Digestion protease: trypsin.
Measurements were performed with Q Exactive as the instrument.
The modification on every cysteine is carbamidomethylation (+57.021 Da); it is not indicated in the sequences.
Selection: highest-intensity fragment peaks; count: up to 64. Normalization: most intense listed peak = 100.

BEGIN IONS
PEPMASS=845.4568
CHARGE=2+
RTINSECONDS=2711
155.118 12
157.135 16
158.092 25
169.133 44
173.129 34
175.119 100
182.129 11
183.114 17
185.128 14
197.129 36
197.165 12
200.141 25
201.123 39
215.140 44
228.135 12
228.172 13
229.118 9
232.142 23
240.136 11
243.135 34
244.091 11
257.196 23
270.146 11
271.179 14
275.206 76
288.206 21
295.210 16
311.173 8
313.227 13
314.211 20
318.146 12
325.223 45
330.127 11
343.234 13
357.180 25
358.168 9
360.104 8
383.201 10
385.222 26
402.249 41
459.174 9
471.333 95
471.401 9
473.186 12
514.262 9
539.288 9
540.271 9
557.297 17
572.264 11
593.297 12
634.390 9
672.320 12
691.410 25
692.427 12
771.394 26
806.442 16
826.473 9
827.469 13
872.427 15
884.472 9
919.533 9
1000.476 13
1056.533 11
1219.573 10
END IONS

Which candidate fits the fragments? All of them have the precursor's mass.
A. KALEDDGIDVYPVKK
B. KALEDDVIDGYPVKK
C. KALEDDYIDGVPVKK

Option B. Looking at matched b and y ions, we get 9 for A, 14 for B and 7 for C.

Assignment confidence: near certain, 99%
Ions assigned:
471.333  y4
275.206  y2
325.223  PVK internal
771.394  b7
200.141  b2
691.410  y6
183.114  b2-NH3
557.297  b5
806.442  y7
295.210  b3-H2O
313.227  b3
672.320  b6
318.146  GYP internal
182.129  b2-H2O
1056.533  b10
1219.573  b11
884.472  b8
540.271  b5-NH3
919.533  y8
459.174  EDDV internal
634.390  y5
539.288  b5-H2O
360.104  EDD internal